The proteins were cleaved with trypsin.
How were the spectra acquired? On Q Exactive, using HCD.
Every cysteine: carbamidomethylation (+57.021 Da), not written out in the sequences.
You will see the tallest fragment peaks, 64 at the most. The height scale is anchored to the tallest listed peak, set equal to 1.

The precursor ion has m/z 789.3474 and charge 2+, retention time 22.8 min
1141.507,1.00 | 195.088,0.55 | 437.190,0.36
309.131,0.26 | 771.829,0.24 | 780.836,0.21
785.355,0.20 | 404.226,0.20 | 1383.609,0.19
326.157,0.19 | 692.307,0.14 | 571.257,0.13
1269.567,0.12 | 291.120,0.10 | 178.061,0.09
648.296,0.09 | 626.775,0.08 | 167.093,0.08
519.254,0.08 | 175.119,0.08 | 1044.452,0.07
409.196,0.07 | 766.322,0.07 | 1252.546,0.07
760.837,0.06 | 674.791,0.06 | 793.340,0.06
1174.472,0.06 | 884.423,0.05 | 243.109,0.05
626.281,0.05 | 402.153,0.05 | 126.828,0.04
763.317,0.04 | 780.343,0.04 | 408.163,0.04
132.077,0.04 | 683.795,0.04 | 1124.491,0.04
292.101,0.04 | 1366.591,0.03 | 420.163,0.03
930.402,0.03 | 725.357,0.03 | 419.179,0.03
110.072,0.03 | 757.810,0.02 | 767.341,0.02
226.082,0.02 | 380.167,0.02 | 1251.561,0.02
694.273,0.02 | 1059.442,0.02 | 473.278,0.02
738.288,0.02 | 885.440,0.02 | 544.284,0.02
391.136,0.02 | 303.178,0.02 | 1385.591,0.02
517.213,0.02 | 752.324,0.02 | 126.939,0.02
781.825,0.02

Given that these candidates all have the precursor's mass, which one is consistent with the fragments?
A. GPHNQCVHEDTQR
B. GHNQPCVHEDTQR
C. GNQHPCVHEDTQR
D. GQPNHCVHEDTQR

GHNQPCVHEDTQR, listed as B. Ion matches (b and y): 14 for A, 22 for B, 17 for C and 14 for D.

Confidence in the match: 99%
Fragment annotation: y1+ = 175.119 | y2+ = 303.178 | y3+ = 404.226 | y4+ = 519.254 | y5+ = 648.296 | y6+ = 785.355 | y7+ = 884.423 | y8+ = 1044.452 | y9+ = 1141.507 | y9++ = 571.257 | y10+ = 1269.567 | y11+ = 1383.609 | y11++ = 692.307 | y12++ = 760.837 | b2+ = 195.088 | b3+ = 309.131 | b4+ = 437.190 | b6+ = 694.273 | b7+ = 793.340 | b8+ = 930.402 | b9+ = 1059.442 | b10+ = 1174.472 | y6-H2O+ = 767.341 | y10-H2O+ = 1251.561 | y10-NH3+ = 1252.546 | y10-H2O++ = 626.281 | y10-NH3++ = 626.775 | y11-NH3+ = 1366.591 | y11-NH3++ = 683.795 | y12-NH3++ = 752.324 | b3-H2O+ = 291.120 | b3-NH3+ = 292.101 | b4-H2O+ = 419.179 | b4-NH3+ = 420.163 | b5-NH3+ = 517.213 | a2+ = 167.093 | a4+ = 409.196 | prec-H2O++ = 780.343 | prec-NH3++ = 780.836 | NQ internal = 243.109 | HNQ internal = 380.167 | PCVHED internal = 738.288 | H immonium = 110.072